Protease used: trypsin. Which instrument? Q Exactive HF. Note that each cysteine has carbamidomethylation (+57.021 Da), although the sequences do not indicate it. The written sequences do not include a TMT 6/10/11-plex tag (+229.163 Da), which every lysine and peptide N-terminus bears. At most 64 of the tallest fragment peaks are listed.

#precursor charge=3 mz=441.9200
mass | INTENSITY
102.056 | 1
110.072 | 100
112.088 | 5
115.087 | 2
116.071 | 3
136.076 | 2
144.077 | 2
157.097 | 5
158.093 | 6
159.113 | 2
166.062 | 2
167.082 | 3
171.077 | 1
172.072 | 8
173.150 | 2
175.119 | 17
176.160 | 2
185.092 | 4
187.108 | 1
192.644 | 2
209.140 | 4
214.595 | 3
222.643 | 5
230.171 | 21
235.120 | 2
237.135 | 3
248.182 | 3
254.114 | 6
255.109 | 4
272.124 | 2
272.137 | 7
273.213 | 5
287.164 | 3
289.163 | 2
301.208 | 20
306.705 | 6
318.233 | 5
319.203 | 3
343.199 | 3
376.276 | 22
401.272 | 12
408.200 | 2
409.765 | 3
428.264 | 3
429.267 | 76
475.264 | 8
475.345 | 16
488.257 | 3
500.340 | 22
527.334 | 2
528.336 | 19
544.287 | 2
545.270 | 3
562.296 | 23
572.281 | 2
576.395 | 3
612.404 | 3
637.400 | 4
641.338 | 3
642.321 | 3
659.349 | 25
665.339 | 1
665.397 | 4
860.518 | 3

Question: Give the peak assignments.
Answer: 175.119 -> y1+ +R, 289.163 -> y2+ +N, 475.264 -> y4+ +SV, 562.296 -> y5+ +S, 659.349 -> y6+ +P, 301.208 -> b1+ +A, 429.267 -> b2+ +Q, 528.336 -> b3+ +V, 665.397 -> b4+ +H, 158.093 -> y1-NH3+, 272.137 -> y2-NH3+, 544.287 -> y5-H2O+, 545.270 -> y5-NH3+, 641.338 -> y6-H2O+, 642.321 -> y6-NH3+, 273.213 -> a1+, 401.272 -> a2+, 500.340 -> a3+, 637.400 -> a4+, 157.097 -> internal PS-CO, 159.113 -> internal SV-CO, 167.082 -> internal PS-H2O, 185.092 -> internal PS, 187.108 -> internal SV, 209.140 -> internal VH-CO, 235.120 -> internal HP, 237.135 -> internal VH, 254.114 -> internal PSS-H2O, 272.124 -> internal PSS, 110.072 -> immonium H, 112.088 -> immonium R-NH3, 230.171 -> tag ion

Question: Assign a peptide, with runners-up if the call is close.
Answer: AQVHPSSVNR, probability 0.99

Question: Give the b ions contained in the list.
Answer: b1, b2, b3 and b4.

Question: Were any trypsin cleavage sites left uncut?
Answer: No.

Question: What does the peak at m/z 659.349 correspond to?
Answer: m/z 659.349, ion y6+, the last 6 residues (PSSVNR), charge 1+.

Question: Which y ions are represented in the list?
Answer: y1, y2, y4, y5 and y6.